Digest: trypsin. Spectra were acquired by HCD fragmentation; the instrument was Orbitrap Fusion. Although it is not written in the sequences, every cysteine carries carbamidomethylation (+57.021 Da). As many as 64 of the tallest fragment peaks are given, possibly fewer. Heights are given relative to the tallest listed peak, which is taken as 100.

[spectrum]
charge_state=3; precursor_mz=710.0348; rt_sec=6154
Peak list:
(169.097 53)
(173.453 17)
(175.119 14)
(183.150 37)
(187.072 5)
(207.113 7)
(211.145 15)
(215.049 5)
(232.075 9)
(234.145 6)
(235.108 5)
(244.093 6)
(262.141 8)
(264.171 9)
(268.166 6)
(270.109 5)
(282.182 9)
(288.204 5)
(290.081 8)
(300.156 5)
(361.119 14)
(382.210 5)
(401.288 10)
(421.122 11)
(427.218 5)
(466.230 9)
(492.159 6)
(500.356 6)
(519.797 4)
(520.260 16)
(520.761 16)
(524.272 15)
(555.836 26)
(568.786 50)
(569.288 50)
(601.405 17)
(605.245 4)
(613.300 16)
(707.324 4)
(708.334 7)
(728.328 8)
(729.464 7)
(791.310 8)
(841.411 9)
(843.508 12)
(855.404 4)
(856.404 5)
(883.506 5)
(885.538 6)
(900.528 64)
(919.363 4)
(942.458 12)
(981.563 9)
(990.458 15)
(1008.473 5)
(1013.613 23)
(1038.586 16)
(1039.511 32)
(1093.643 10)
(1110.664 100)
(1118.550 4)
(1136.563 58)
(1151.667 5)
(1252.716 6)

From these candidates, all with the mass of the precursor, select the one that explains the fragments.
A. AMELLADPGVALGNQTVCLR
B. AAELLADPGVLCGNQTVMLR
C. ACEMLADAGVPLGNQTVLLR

Answer: C (ACEMLADAGVPLGNQTVLLR).

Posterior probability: 99%
Peak labels: 175.119 is y1+ | 232.075 is b2+ | 244.093 is internal DAG | 268.166 is internal PLG | 288.204 is y2+ | 300.156 is internal LAD | 361.119 is b3+ | 382.210 is internal PLGN | 401.288 is y3+ | 421.122 is internal CEM | 492.159 is b4+ | 500.356 is y4+ | 555.836 is y10++ | 601.405 is y5+ | 605.245 is b5+ | 729.464 is y6+ | 791.310 is b7+ | 843.508 is y7+ | 883.506 is y8-NH3+ | 900.528 is y8+ | 919.363 is b9+ | 1013.613 is y9+ | 1093.643 is y10-NH3+ | 1110.664 is y10+
Another precursor seems to contribute: APIPPTLDFGFDK [z=2] - 169.097 is b2+ | 262.141 is y2+ | 282.182 is b3+ | 466.230 is y4+ | 613.300 is y5+ | 728.328 is y6+ | 841.411 is y7+ | 942.458 is y8+ | 1039.511 is y9+ | 1136.563 is y10+